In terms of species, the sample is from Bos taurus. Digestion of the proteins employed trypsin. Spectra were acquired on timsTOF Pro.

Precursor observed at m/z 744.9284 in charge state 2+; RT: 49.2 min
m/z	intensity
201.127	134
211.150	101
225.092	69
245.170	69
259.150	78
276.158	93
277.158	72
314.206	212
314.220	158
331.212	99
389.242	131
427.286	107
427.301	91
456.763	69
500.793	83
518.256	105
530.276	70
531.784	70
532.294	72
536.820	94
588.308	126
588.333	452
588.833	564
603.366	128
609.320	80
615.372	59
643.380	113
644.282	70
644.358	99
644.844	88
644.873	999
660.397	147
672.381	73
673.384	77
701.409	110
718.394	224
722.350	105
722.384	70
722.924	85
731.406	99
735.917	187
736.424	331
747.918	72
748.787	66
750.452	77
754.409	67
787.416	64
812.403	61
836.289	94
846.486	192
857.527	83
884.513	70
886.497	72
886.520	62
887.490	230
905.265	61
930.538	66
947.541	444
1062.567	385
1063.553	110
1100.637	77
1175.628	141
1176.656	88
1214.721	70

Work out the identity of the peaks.
  276.158 y2
  389.242 y3
  603.366 y5
  718.394 y6
  846.486 y7
  947.541 y8
  1062.567 y9
  531.784 y9(2+)
  1175.628 y10
  588.333 y10(2+)
  644.873 y11(2+)
  701.409 y12(2+)
  201.127 b2
  314.206 b3
  427.286 b4
  886.497 b8
  1100.637 b10
  735.917 parent-18(2+)
  736.424 parent-17(2+)
  588.833 y10(2+) iso1

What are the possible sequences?
SLILDTKDLTIEK
Chance of being right: 0.99

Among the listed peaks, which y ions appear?
y2, y3, y5, y6, y7, y8, y9, y10, y11 and y12.

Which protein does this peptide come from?
Leukotriene A-4 hydrolase (LTA4H, Q3SZH7), residues 52 to 64.

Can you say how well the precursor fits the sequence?
The error is -1.6 ppm, given a calculated m/z of 744.9296.